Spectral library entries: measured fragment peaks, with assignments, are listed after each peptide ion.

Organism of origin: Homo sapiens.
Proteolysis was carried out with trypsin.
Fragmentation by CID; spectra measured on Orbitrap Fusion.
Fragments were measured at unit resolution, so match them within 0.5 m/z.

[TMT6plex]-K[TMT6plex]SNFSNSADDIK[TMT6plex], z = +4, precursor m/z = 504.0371
230.27[4], 245.34[3], 282.10[2], 302.66[4], 351.06[3]
360.54[6], 375.26[3], 376.36[83] = y1, 377.33[13] = y1+i, 387.33[2]
390.75[3], 402.78[8], 408.79[6], 417.36[3], 422.58[3]
426.49[18], 432.63[12], 437.94[10], 445.04[12], 447.70[3]
451.93[6], 458.82[3], 461.92[3], 464.96[7], 468.14[7]
469.58[25], 471.00[10], 477.78[3], 480.09[3], 483.12[6]
486.32[8], 487.48[14] = y7-H2O²⁺, 489.34[11] = y2, 490.57[4], 491.27[2]
492.36[11], 493.68[2], 495.52[16], 498.18[5], 509.18[5]
511.89[3], 525.70[5], 531.61[23], 535.08[3], 537.63[14]
540.96[16], 547.10[100], 569.12[10] = b6²⁺, 587.92[4], 590.04[4]
603.40[6], 604.34[7], 612.69[13] = b7²⁺, 620.05[4], 622.38[4]
648.12[25] = b8²⁺, 677.01[3], 678.18[17], 705.82[14], 719.31[6]
720.44[2], 754.38[3], 762.24[2], 763.18[85] = b10²⁺
Est. probability: 0.99

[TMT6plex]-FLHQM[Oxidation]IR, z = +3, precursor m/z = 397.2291
175.12[2], 241.41[2], 246.19[1], 273.34[4], 282.23[2]
288.28[2], 300.39[4], 314.32[12] = b3²⁺, 322.95[3], 350.92[3] = y5²⁺
361.98[3], 364.18[2], 367.06[1], 370.42[16], 371.45[4]
372.39[1], 376.05[100], 377.18[3], 378.58[11] = b4²⁺, 385.63[3]
387.11[1], 388.41[4], 391.60[21] = parent-H2O³⁺, 435.26[4] = y3, 449.45[1]
451.96[4] = b5²⁺, 468.18[1], 490.29[13] = b2, 491.30[3] = b2+i, 494.35[1]
499.52[6], 508.32[3] = b6²⁺, 516.98[3], 518.62[1], 545.27[1]
563.47[12] = y4, 627.38[5] = b3, 628.38[1] = b3+i
Est. probability: 0.99

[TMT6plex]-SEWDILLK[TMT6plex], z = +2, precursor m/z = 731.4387
230.19[10], 376.28[56] = y1, 385.17[9], 446.11[31] = b2, 455.23[12]
463.29[10], 489.35[30] = y2, 494.68[10], 495.37[14], 504.26[28]
560.74[38], 579.60[10], 595.56[15], 602.41[32] = y3, 604.29[20] = a3
623.87[16], 632.30[14] = b3, 644.68[13], 649.27[15], 661.33[23]
678.60[11], 687.80[11], 693.72[14], 695.79[68], 699.14[20]
701.00[9], 702.95[16], 708.55[14], 709.68[16], 711.11[20]
712.20[20], 713.42[40], 714.35[17], 715.44[100] = y4, 716.56[14] = y4+i
717.20[12], 718.38[33], 719.57[17], 722.39[78] = parent-H2O²⁺, 747.31[98] = b4
748.50[14] = b4+i, 751.36[19], 782.42[24], 814.16[10], 817.05[25]
830.38[14] = y5, 833.61[12], 860.45[29] = b5, 973.47[47] = b6, 1006.34[11]
1007.33[29], 1009.62[10], 1016.36[30], 1017.31[13], 1077.59[30]
1086.22[24], 1087.19[12], 1120.34[18], 1145.36[10], 1232.42[11]
1304.50[20], 1305.44[9], 1306.56[32], 1307.58[24]
Est. probability: 0.99